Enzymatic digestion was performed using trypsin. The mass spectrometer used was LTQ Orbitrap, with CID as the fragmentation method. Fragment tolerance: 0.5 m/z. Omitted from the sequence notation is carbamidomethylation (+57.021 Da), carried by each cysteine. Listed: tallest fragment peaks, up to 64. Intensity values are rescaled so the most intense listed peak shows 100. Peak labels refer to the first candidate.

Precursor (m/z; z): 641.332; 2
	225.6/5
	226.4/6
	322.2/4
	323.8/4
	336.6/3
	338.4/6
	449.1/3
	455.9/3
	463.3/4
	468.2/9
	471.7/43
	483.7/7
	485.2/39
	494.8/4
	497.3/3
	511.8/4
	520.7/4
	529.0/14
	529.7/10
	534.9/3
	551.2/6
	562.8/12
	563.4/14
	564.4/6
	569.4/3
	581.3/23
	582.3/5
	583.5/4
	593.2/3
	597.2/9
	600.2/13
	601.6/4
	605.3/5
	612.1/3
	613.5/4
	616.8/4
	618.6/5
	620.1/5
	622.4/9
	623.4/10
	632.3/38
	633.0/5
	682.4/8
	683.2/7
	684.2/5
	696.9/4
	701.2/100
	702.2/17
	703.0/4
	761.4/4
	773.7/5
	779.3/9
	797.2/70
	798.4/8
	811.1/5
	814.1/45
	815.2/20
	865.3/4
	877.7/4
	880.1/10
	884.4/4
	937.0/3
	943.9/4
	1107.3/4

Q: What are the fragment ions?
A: 485.2 y(3) +FYR | 600.2 y(4) +D | 701.2 y(5) +T | 471.7 y(7)^2 +KL | 468.2 b(4) | 581.3 b(5) +L | 682.4 b(6) +T | 797.2 b(7) +D | 322.2 b(3)-H2O | 779.3 b(7)-H2O | 632.3 prec-H2O^2 | 582.3 b(5) 13C | 702.2 y(5) 13C | 798.4 b(7) 13C

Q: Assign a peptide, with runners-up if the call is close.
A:
#1 (-17.03)-QIDKLTDFYR	confident

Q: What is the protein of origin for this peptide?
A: DNA polymerase I (polA, A0A2T5IQV1), residues 271 to 280.